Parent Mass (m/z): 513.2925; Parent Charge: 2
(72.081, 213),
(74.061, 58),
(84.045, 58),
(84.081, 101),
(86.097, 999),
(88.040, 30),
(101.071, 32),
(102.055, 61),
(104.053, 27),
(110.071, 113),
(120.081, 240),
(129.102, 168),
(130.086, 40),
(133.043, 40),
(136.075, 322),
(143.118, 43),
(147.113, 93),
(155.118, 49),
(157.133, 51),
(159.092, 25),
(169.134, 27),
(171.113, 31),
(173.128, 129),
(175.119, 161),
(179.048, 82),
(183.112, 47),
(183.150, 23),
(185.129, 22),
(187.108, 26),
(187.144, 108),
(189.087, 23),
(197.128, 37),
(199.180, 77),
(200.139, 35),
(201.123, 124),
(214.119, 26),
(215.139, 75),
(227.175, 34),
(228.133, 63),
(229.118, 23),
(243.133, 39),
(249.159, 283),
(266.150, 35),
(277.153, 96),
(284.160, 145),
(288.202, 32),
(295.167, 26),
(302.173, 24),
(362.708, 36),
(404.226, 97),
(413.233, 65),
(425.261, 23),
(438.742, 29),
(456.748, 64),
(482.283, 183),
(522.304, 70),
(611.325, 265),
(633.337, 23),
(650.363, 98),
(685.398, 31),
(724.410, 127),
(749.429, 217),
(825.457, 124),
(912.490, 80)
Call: YIVQFLSR
Conf.: more likely than not
Peak identities: 86.10 [imm(L/I)], 136.08 [imm(Y)], 249.16 [a(2)], 120.08 [imm(F)], 749.43 [y(6)], 72.08 [imm(V)], 175.12 [y(1)], 173.13 [int LS-CO], 201.12 [int LS], 650.36 [y(5)], 277.15 [b(2)], 522.30 [y(4)], 228.13 [int VQ], 84.05 [imm(Q-NH3)], 183.11 [int LS-H2O], 200.14 [int VQ-CO], 101.07 [imm(Q)], 633.34 [b(5)-H2O]

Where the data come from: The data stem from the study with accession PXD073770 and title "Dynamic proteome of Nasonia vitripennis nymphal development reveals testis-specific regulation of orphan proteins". Source organism: Nasonia vitripennis. Enzymatic digestion was performed using trypsin. The experiment used Q Exactive HF as its mass spectrometer.